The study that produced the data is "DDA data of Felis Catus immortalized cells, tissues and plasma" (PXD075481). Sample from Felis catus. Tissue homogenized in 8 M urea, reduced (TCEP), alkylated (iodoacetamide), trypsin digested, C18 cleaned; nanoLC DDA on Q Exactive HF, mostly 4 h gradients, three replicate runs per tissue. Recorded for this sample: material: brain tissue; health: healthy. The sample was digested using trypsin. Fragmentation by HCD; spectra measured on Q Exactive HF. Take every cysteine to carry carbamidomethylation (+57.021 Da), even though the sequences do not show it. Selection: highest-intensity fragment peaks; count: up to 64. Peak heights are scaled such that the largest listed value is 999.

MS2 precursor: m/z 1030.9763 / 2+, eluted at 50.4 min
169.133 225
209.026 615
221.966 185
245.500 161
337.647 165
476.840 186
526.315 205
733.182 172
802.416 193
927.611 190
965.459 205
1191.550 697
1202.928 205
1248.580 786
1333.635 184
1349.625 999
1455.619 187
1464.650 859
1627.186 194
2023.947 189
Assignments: {"y7": 965.459, "y9 +PE": 1191.550, "y10 +G": 1248.580, "y11 +T": 1349.625, "y12 +D": 1464.650}
Ranked matches:
- QASGGPVDTGPEYQQELER (confidence 90%)
Modifications: none
Chemical formula: C86H133N25O34
Calculated mass: 2059.9447 Da
Precursor mass error: -3.2 ppm
Explained intensity: 52%
Bonds covered: 5 of 18
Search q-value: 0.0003
Source protein: ATP synthase peripheral stalk subunit F6, mitochondrial (ATP5PF, A0ABI7YEX0)
Position in protein: 68-86
Organism: Felis catus